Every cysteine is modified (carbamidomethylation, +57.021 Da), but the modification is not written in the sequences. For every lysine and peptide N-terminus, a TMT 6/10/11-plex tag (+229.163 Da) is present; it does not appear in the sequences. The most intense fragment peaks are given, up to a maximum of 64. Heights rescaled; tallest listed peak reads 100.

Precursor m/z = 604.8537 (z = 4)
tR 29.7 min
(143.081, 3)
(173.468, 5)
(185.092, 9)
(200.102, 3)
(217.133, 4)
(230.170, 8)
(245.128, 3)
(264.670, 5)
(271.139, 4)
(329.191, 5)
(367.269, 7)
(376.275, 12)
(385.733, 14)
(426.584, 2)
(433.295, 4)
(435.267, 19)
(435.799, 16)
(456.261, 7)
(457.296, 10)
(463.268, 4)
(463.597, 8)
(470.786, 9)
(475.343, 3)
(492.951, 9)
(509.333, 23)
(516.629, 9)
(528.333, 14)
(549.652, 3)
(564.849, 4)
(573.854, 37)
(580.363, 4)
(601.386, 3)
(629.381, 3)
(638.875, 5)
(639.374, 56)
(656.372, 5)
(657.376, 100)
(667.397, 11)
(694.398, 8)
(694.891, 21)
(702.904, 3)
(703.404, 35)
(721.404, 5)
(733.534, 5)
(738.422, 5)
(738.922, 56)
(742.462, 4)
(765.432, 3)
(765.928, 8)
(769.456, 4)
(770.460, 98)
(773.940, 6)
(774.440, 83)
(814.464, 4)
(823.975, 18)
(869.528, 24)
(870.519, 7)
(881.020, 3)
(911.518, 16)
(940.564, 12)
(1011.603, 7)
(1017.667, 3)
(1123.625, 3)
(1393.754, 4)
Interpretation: NLAELVAAQMEFHKK
Match confidence: very strong
Mods: only the fixed ones
Formula: C101[13C]12H185N24[15N]3O28S
Calculated mass: 2415.3917 Da
Intensity explained: 79%
Bonds covered: 13 of 14
Protein: Putative golgi vesicle protein (CTHT_0032960, G0S5H3)
Measured neutral mass: 2415.386 Da
Stretches of unproven order: N1-L2
Explained peaks: 143.081 = AA internal | 200.102 = AQ internal | 230.170 = intact tag | 271.139 = AAQ internal | 367.269 = y2(2+) | 376.275 = y1 | 426.584 = y6(3+) | 435.799 = y3(2+) | 457.296 = b2 | 492.951 = y8(3+) | 509.333 = y4(2+) | 516.629 = y9(3+) | 528.333 = b3 | 549.652 = y10(3+) | 564.849 = y5-H2O(2+) | 573.854 = y5(2+) | 629.381 = a4 | 639.374 = y6(2+) | 657.376 = b4 | 694.398 = y7-H2O(2+) | 694.891 = y7-NH3(2+) | 703.404 = y7(2+) | 733.534 = y2 | 738.922 = y8(2+) | 742.462 = a5 | 765.432 = y9-H2O(2+) | 765.928 = y9-NH3(2+) | 770.460 = b5 | 774.440 = y9(2+) | 823.975 = y10(2+) | 869.528 = b6 | 940.564 = b7 | 1011.603 = b8 | 1017.667 = y4

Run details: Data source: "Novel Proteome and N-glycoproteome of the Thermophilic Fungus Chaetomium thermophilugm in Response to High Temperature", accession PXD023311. This sample is of Thermochaetoides thermophila origin. Sample conditions: strain: CGMCC 3.17990; material: mycelium; medium: CCM medium; time: 3 days growth; temperature: 30, 50 and 55 °C mixed in one TMT set; fraction: 3. The digesting enzyme was trypsin. The peptide ions were fragmented by HCD; the mass spectrometer was Q Exactive Plus.